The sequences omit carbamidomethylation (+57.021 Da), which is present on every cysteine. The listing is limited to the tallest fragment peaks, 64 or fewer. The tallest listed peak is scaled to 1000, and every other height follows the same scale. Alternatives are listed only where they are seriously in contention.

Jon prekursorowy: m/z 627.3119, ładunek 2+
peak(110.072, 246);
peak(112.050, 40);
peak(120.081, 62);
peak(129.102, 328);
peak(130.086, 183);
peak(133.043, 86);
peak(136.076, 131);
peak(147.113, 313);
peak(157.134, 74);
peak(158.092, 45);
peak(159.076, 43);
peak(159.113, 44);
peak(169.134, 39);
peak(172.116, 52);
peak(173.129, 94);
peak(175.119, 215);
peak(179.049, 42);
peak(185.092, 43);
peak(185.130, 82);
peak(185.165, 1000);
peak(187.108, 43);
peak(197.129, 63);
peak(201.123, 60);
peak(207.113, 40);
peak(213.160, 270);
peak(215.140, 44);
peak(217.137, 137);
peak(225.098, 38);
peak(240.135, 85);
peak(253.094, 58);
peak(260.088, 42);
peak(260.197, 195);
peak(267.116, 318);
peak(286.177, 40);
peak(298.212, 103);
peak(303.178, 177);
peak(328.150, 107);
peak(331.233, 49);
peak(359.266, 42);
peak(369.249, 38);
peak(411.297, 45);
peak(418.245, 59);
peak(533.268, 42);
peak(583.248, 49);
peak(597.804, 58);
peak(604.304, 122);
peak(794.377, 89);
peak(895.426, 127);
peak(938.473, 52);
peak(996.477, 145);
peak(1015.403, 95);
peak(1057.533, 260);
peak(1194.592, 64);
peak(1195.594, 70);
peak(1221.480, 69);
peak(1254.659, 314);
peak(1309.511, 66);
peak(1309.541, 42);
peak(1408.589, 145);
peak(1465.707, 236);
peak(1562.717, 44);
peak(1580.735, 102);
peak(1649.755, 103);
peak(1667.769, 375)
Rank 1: ASVTTW(kyn)ADATAR (0.40)
Precursor neutral mass: 1252.609 Da
Interpreted peaks: 158.09: y1-NH3+ | 159.08: b2+ | 175.12: y1+ | 240.14: b3-H2O+ | 418.25: y4+ | 533.27: y5+ | 604.30: y6+ | 794.38: y7+ | 895.43: y8+ | 996.48: y9+

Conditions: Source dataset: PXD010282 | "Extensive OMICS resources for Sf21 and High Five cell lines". Organisms in this study: Spodoptera frugiperda and Trichoplusia ni. Experimental condition: strain: Sf21; material: cells; extract: tryptic peptides, high pH reversed-phase prefractionated; method: MaxQuant Andromeda peak list, HCD FTMS. Cleavage enzyme: trypsin. Fragments with a clear isotope pattern were recalculated as singly charged ions.